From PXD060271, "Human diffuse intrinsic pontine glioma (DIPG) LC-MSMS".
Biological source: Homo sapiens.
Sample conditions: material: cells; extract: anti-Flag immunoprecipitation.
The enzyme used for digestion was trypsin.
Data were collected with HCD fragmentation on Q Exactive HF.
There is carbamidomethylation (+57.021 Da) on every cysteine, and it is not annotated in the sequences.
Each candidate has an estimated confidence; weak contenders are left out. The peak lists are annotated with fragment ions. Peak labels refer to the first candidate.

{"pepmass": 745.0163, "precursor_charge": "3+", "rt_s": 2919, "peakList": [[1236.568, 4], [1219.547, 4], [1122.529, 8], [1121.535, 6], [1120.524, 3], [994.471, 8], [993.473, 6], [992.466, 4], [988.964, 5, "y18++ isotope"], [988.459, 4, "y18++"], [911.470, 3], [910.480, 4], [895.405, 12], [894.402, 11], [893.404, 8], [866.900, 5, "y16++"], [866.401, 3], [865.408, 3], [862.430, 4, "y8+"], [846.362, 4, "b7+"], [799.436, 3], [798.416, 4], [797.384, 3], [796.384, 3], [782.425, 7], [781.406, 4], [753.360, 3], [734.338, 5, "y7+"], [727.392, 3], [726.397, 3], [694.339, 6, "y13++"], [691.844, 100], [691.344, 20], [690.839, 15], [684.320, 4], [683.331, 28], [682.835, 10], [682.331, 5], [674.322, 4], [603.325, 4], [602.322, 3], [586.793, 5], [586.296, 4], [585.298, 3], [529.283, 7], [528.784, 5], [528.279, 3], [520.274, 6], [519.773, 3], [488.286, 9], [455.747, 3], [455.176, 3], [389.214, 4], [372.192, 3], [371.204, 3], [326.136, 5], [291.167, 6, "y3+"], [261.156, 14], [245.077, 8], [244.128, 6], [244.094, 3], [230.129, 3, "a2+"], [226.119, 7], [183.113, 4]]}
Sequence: AWDKESEPAEEVKQEADSGK
Chance of being right: 0.90
Close rivals: none
Elemental formula: C94H145N25O38
Error: +4.0 ppm
Bonds covered: 6 of 19
Organism: Homo sapiens
Measured neutral mass: 2232.027 Da